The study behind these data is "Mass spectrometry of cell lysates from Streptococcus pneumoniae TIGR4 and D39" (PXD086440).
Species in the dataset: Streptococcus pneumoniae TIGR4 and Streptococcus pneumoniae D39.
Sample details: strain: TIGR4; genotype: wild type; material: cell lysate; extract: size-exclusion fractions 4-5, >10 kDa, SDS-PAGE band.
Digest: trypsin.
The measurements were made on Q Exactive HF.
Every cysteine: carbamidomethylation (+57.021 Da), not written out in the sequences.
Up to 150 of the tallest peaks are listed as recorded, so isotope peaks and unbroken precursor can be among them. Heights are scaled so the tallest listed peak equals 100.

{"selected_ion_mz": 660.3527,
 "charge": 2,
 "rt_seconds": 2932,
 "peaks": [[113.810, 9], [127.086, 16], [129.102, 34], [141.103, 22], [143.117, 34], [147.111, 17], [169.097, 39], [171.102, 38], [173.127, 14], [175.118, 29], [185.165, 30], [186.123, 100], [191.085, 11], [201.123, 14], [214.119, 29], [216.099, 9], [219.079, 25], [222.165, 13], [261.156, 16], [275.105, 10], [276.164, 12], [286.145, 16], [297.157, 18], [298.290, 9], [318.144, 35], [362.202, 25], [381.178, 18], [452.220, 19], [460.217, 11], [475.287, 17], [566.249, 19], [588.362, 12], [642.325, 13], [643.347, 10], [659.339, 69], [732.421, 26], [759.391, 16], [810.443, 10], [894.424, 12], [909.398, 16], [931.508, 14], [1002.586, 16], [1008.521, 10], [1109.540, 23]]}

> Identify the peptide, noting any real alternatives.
{"AVM(ox)AAQGSILTNK": "99%"}

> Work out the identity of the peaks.
147.111 [y1] | 261.156 [y2] | 362.202 [y3] | 475.287 [y4] | 588.362 [y5] | 732.421 [y7] | 931.508 [y9] | 318.144 [b3] | 460.217 [b5] | 129.102 [y1-18] | 143.117 [a2]

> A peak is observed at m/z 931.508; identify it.
You are looking at y9 at m/z 931.508, which corresponds to the last 9 residues (AQGSILTNK), charge 1+.

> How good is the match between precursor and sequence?
Since the calculated m/z is 660.3530, the error works out to -0.5 ppm.